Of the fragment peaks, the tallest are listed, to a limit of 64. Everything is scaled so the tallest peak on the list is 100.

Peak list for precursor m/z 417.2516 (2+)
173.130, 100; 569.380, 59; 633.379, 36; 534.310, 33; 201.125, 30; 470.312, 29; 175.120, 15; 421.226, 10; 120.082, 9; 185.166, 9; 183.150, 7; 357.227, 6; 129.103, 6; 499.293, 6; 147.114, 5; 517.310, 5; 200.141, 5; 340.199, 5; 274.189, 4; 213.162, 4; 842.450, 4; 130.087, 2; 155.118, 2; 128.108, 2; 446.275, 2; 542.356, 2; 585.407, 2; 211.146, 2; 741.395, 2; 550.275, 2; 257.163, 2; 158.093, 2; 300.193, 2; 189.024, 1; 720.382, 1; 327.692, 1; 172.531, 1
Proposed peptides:
1) SLVLM(+15.99)VR (high, 99%)
Calculated monoisotopic mass: 832.4841 Da | Precursor error: +5.5 ppm | Matched intensity: 82% | Stretches of unproven order: S1-L2
Peak labels:
173.130, 100 (a2); 569.380, 59 (y5-CH4SO); 633.379, 36 (y5); 534.310, 33 (y4); 201.125, 30 (b2); 470.312, 29 (y4-CH4SO); 175.120, 15 (y1); 421.226, 10 (y3); 120.082, 9 (?); 185.166, 9 (internal LV-CO); 183.150, 7 (?); 357.227, 6 (y3-CH4SO); 129.103, 6 (?); 499.293, 6 (?); 147.114, 5 (?); 517.310, 5 (?); 200.141, 5 (?); 340.199, 5 (?); 274.189, 4 (y2); 213.162, 4 (internal LV); 842.450, 4 (?); 130.087, 2 (?); 155.118, 2 (?); 128.108, 2 (?); 446.275, 2 (?); 542.356, 2 (?); 585.407, 2 (?); 211.146, 2 (?); 741.395, 2 (?); 550.275, 2 (?); 257.163, 2 (y2-NH3); 158.093, 2 (y1-NH3); 300.193, 2 (b3); 189.024, 1 (?); 720.382, 1 (?); 327.692, 1 (?); 172.531, 1 (?)

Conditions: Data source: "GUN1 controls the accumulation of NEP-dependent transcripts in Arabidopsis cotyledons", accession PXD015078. The sample was sourced from Arabidopsis thaliana. The digestion used trypsin. Acquisition was done on Q Exactive.